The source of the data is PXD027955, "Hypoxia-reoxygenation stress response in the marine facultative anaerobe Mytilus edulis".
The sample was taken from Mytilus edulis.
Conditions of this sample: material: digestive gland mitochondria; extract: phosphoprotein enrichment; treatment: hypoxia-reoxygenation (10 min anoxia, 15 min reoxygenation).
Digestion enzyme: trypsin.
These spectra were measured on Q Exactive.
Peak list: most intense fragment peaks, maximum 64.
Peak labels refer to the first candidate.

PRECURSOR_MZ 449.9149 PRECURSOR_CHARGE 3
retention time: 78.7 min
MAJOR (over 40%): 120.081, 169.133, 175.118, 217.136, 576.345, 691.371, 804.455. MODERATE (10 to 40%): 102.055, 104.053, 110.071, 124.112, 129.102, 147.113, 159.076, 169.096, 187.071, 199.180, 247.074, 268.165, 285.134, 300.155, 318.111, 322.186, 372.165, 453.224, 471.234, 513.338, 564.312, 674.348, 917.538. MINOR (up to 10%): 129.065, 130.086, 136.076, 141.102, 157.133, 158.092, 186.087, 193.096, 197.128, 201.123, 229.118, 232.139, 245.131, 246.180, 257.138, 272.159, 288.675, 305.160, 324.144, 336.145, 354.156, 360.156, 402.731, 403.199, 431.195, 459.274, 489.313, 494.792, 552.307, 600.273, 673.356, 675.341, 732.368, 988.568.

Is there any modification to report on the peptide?
The answer is no.

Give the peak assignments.
175.118 y1 +R, 489.313 y4 +SVK, 576.345 y5 +S, 288.675 y5^2, 691.371 y6 +D, 804.455 y7 +I, 402.731 y7^2, 917.538 y8 +L, 459.274 y8^2, 988.568 y9 +A, 494.792 y9^2, 552.307 y10^2 +D, 245.131 b2 +LM, 360.156 b3 +D, 431.195 b4 +A, 158.092 y1-NH3, 673.356 y6-H2O, 674.348 y6-NH3, 217.136 a2, 403.199 a4, 300.155 DAL internal, 318.111 MDA internal, 104.053 M immonium

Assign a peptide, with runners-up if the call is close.
LMDALIDSSVKR
Confidence: confident
Other contenders: -